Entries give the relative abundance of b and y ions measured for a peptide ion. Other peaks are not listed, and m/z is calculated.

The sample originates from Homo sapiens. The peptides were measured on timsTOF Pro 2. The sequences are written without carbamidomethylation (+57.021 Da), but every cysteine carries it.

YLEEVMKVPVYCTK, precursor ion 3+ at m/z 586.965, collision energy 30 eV
* (277.1547,26) <b2>
* (384.1915,39) <y6++>
* (406.1973,18) <b3>
* (408.1911,23) <y3>
* (447.2255,40) <b7++>
* (497.7731,18) <y8++>
* (535.2399,11) <b4>
* (545.2861,17) <b9++>
* (563.2934,21) <y9++>
* (571.2545,32) <y4>
* (594.8203,27) <b10++>
* (612.8276,28) <y10++>
* (634.3083,21) <b5>
* (670.3229,20) <y5>
* (677.3489,18) <y11++>
* (741.8702,66) <y12++>
* (756.3673,27) <b12++>
* (765.3488,21) <b6>
* (767.3756,100) <y6>
* (798.4122,40) <y13++>
* (866.4440,53) <y7>
* (893.4437,18) <b7>
* (992.5121,21) <b8>
* (994.5390,19) <y8>
* (1125.5795,13) <y9>
* (1224.6479,22) <y10>
* (1353.6906,24) <y11>

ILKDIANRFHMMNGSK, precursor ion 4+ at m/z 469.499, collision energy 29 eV
* (234.1448,100) <y2>
* (291.1663,52) <y3>
* (536.2497,51) <y5>
* (646.8030,68) <y11++>
* (703.3450,79) <y12++>
* (760.8585,68) <y13++>
* (824.9059,75) <y14++>

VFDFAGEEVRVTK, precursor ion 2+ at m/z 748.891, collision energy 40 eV
* (247.1441,51) <b2>
* (347.2289,82) <y3>
* (362.1711,94) <b3>
* (503.3300,73) <y4>
* (580.2766,59) <b5>
* (602.3984,91) <y5>
* (731.4410,100) <y6>
* (766.3406,21) <b7>
* (860.4836,56) <y7>
* (917.5051,68) <y8>
* (988.5422,70) <y9>
* (1135.6106,99) <y10>
* (1150.5527,24) <b10>
* (1250.6376,87) <y11>
* (1397.7059,59) <y12>

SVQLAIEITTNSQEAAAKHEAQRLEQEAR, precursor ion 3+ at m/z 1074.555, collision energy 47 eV
* (315.1663,95) <b3>
* (428.2504,42) <b4>
* (499.2875,51) <b5>
* (612.3715,53) <b6>
* (615.3153,83) <y10++>
* (632.2998,93) <y5>
* (741.4141,53) <b7>
* (854.4982,80) <b8>
* (955.5459,54) <b9>
* (982.9985,98) <y17++>
* (1056.5935,10) <b10>
* (1083.5360,70) <y19++>
* (1184.5836,100) <y21++>
* (1239.1407,49) <b23++>
* (1241.1256,11) <y22++>
* (1305.6470,91) <y23++>
* (1362.1890,86) <y24++>
* (1397.7075,19) <y25++>
* (1488.7546,47) <b27++>